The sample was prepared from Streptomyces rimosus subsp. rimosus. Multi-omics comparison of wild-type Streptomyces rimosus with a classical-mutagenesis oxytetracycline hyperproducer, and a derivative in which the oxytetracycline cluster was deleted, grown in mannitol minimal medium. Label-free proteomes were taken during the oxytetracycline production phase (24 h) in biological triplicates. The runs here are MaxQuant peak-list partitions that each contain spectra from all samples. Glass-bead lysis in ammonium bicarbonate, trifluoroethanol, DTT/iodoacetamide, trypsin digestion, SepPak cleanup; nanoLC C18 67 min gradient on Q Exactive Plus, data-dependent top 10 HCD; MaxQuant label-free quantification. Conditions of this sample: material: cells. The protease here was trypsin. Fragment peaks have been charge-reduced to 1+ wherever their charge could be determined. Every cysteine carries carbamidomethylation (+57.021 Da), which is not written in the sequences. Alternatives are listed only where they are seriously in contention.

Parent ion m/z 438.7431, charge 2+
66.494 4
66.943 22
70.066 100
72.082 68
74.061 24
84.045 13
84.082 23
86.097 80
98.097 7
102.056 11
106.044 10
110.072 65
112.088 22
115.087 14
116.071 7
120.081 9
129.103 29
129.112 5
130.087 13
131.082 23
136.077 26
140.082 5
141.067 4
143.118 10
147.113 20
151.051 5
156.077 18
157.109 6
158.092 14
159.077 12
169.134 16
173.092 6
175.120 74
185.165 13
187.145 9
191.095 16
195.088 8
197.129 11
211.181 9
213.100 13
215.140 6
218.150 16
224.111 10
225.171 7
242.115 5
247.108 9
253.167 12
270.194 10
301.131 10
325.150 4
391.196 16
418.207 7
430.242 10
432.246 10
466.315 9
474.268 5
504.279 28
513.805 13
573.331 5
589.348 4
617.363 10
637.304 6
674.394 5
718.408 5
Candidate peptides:
#1 SATLITDR	0.99
Chemical formula: C36H65N11O14; Error: +0.5 ppm; Bonds covered: 5 of 7; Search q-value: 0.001; Protein match: Endonuclease/Exonuclease/phosphatase family protein (SRIMR7_36410, A0ABY3ZBU9); Stretches of unproven order: S1-A2, T6-D7
Assignments:
74.061 → immonium T
86.097 → immonium L/I
112.088 → immonium R-NH3
131.082 → a2+
141.067 → b2-H2O+
157.109 → y1-H2O+
158.092 → y1-NH3+
159.077 → b2+
175.120 → y1+
242.115 → b3-H2O+
391.196 → y3+
504.279 → y4+
617.363 → y5+
718.408 → y6+